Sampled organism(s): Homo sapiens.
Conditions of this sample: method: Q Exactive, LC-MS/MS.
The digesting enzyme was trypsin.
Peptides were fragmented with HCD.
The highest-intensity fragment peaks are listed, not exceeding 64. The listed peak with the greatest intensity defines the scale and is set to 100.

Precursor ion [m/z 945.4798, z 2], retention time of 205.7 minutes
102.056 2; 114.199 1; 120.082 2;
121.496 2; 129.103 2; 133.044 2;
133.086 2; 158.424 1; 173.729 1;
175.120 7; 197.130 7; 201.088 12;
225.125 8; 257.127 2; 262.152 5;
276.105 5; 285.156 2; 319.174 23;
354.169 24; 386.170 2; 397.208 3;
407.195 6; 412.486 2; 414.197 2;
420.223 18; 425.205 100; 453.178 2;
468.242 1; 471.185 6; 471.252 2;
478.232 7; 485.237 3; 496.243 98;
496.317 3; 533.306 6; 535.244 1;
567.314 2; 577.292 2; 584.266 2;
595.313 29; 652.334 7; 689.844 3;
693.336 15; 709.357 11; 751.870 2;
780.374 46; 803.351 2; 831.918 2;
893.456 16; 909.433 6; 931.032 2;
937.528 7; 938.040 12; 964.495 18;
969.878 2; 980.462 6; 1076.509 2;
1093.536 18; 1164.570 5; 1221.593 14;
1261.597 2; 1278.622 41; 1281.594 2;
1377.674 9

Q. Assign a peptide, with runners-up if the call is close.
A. QLEAAVGGAQ(deam)ALSC(cam)LTGSR - 99%

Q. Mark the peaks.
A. 102.06 is immonium E, 133.04 is immonium C(cam), 175.12 is y1+, 201.09 is internal EA, 225.13 is b2-NH3+, 262.15 is y2+, 285.16 is internal AVGG, 319.17 is y3+, 354.17 is b3-NH3+, 420.22 is y4+, 425.21 is b4-NH3+, 496.24 is b5-NH3+, 533.31 is y5+, 595.31 is b6-NH3+, 652.33 is b7-NH3+, 693.34 is y6+, 709.36 is b8-NH3+, 751.87 is y16-NH3++, 780.37 is y7+, 893.46 is y8+, 909.43 is b10-NH3+, 964.50 is y9+, 1076.51 is y10-NH3+, 1093.54 is y10+, 1164.57 is y11+, 1221.59 is y12+, 1261.60 is y13-NH3+, 1278.62 is y13+, 1377.67 is y14+

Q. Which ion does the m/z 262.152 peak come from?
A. At m/z 262.152 the ion is y2+, which denotes the last 2 residues (SR), charge 1+.

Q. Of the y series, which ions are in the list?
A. y1, y2, y3, y4, y5, y6, y7, y8, y9, y10, y11, y12, y13 and y14.